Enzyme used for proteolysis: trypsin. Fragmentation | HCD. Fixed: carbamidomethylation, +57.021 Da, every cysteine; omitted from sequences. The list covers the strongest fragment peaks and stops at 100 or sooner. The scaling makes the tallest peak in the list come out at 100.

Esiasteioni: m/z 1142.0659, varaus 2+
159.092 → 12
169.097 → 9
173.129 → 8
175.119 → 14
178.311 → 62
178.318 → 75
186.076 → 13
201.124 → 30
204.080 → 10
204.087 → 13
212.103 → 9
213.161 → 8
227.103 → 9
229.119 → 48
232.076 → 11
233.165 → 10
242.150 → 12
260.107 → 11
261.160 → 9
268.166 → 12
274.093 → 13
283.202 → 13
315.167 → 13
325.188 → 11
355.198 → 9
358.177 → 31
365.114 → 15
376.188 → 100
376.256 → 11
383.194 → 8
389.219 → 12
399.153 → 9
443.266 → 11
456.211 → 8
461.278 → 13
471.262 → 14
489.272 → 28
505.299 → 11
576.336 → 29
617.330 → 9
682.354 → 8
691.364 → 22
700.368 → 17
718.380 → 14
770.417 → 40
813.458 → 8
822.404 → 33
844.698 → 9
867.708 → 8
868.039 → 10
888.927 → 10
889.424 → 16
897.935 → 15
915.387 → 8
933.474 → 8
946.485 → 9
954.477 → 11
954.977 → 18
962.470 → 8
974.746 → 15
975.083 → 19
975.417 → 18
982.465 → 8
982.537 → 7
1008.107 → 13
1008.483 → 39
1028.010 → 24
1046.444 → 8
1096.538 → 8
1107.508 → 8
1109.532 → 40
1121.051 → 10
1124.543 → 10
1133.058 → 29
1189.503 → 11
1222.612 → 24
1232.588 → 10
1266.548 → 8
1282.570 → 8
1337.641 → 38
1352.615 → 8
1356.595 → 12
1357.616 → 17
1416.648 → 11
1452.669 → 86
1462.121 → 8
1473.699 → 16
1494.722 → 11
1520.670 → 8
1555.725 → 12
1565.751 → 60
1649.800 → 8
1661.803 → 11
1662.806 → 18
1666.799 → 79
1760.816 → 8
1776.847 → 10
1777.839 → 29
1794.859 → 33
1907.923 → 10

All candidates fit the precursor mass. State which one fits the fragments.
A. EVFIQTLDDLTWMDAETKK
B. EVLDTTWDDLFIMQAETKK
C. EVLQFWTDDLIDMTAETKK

It's A: EVFIQTLDDLTWMDAETKK. Matched b and y ion counts: 22 for A, 5 for B and 7 for C.

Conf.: secure
Peak assignments: 159.092: Imm-W; 201.124: a2; 229.119: b2; 233.165: internal FI-28; 242.150: internal IQ; 261.160: internal FI; 358.177: b3-18; 376.188: b3; 376.256: y3; 389.219: internal FIQ; 461.278: a4; 471.262: b4-18; 489.272: b4; 505.299: y4; 576.336: y5; 617.330: b5; 691.364: y6; 700.368: b6-18; 718.380: b6; 813.458: b7-18; 822.404: y7; 888.927: y15-18^2; 889.424: y15-17^2; 897.935: y15^2; 946.485: b8; 954.477: y16^2; 954.977: y16^2+i; 1008.483: y8; 1028.010: y17^2; 1109.532: y9; 1133.058: precursor-18^2; 1222.612: y10; 1337.641: y11; 1452.669: y12; 1565.751: y13; 1666.799: y14; 1760.816: b15-18; 1776.847: y15-18; 1777.839: y15-17; 1794.859: y15